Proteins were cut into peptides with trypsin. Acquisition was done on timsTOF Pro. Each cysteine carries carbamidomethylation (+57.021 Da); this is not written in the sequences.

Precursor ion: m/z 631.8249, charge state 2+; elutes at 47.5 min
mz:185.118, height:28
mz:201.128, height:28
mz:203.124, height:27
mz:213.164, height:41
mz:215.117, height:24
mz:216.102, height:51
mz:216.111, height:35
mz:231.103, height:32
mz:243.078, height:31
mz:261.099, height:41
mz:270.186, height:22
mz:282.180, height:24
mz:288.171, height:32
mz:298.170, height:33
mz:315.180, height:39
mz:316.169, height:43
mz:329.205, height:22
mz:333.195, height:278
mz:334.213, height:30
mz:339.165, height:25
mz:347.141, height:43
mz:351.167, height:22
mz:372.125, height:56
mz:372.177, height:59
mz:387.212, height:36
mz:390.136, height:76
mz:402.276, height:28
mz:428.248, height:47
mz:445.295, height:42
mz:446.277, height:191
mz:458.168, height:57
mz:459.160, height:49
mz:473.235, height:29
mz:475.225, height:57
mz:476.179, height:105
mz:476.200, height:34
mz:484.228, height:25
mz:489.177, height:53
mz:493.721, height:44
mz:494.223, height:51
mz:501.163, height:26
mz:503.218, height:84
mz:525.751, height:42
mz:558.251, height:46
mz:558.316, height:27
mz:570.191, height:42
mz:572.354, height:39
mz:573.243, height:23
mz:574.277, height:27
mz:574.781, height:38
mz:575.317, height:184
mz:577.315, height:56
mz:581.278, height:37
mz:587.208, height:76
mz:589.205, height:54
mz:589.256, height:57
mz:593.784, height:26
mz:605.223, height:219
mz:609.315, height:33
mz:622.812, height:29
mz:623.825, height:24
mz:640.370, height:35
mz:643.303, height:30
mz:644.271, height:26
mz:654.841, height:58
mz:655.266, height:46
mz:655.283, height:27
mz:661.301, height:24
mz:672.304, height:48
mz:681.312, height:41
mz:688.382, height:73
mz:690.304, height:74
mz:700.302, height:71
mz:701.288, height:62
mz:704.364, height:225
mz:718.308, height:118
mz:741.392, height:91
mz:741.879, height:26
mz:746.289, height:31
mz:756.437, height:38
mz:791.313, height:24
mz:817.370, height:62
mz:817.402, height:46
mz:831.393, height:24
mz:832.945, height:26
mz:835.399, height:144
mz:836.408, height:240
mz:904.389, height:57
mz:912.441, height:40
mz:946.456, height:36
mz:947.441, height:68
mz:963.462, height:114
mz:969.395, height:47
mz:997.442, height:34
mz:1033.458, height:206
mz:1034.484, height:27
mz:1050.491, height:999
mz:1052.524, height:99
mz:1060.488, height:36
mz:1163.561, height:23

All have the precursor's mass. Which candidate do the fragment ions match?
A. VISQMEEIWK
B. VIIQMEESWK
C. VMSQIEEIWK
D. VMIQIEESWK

Best fit: A
The b and y ion matches total 11 for A, 4 for B, 6 for C and 2 for D.

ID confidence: 0.99
Ions assigned:
- y2 +WK, 333.195
- y3 +I, 446.277
- y4 +E, 575.317
- y5 +E, 704.364
- y6 +M, 835.399
- y7 +Q, 963.462
- y8 +S, 1050.491
- y8 2+, 525.751
- y9 +I, 1163.561
- b4, 428.248
- b7 +MEE, 817.370
- y2-H2O, 315.180
- y2-NH3, 316.169
- y6-H2O, 817.402
- y7-H2O 2+, 473.235
- y8-NH3, 1033.458
- b3-H2O, 282.180
- b8-H2O, 912.441
- precursor-H2O 2+, 622.812
- internal SQM, 347.141
- internal EEI, 372.177
- internal SQME, 476.179
- internal MEEI, 503.218
- internal EEIW, 558.251